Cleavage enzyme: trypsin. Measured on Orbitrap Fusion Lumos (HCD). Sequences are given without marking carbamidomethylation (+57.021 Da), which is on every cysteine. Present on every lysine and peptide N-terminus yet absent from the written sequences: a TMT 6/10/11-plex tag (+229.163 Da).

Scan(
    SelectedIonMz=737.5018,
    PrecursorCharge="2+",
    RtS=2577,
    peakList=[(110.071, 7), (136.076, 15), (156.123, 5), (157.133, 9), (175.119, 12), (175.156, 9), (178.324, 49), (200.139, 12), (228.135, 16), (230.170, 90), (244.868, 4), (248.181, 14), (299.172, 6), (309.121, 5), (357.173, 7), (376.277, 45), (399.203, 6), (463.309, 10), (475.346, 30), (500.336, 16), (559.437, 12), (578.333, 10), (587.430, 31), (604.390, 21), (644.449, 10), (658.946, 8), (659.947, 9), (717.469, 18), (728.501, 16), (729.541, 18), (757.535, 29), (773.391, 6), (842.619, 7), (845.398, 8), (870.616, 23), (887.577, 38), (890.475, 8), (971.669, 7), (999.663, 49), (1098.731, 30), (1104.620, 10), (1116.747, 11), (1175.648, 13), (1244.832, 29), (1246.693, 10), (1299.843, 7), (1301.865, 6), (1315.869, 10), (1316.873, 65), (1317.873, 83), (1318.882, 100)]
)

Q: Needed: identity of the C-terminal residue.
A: K = lysine.

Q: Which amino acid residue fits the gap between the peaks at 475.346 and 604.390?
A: The spacing of 129.044 matches glutamate (E), whose residue mass is 129.043.

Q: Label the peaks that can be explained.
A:
230.17	intact tag
376.28	y1
475.35	y2
500.34	b5 2+
559.44	a1
587.43	b1
604.39	y3
644.45	b2
717.47	y4
728.50	prec-H2O 2+
729.54	a3
757.54	b3
842.62	a4
870.62	b4
887.58	y6
971.67	a5
999.66	b5
1098.73	b6

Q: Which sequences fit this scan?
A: KGLIEVK (confidence 99%)

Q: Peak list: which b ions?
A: b1, b2, b3, b4, b5 and b6.

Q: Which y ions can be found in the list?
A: y1, y2, y3, y4 and y6.

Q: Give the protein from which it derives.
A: Acetyl-CoA acetyltransferase, cytosolic (ACAT2, Q9BWD1), residues 211 to 217.

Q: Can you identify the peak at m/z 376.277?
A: Assignment for m/z 376.277: y1, i.e. the last residue (K), charge 1+.